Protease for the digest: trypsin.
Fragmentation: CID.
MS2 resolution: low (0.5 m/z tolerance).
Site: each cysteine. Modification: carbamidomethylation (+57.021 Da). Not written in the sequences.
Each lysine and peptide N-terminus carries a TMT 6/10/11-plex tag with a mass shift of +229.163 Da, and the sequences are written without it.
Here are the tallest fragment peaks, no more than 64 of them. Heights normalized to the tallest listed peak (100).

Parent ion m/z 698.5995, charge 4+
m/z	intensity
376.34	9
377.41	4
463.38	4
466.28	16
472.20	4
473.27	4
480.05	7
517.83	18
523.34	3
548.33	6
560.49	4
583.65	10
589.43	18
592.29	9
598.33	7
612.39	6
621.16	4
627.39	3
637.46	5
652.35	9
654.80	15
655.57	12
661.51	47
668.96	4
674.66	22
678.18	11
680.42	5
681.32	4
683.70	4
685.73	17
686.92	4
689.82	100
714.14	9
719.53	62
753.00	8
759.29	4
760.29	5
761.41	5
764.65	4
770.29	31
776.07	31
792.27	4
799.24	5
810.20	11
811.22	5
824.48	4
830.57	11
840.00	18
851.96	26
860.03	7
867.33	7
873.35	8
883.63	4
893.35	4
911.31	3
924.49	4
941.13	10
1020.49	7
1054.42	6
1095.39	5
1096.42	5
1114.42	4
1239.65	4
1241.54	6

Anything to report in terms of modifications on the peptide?
No modifications to list.

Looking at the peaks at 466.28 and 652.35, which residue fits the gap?
The difference is 186.07, which corresponds to tryptophan (W), residue mass 186.08.

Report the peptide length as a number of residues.
It contains 21 residues.

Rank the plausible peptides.
TIHQEDELIEIQSDTGTWYQR - firm, 99%

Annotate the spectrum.
466.28 [y3], 652.35 [y4], 810.20 [y6], 911.31 [y7], 1241.54 [y10], 621.16 [y10++], 678.18 [y11++], 654.80 [b9++], 719.53 [b10++], 776.07 [b11++], 840.00 [b12++], 883.63 [b13++], 941.13 [b14++], 792.27 [y6-H2O], 893.35 [y7-H2O], 1095.39 [y9-H2O], 811.22 [y6 isotope]

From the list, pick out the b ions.
b9, b10, b11, b12, b13 and b14.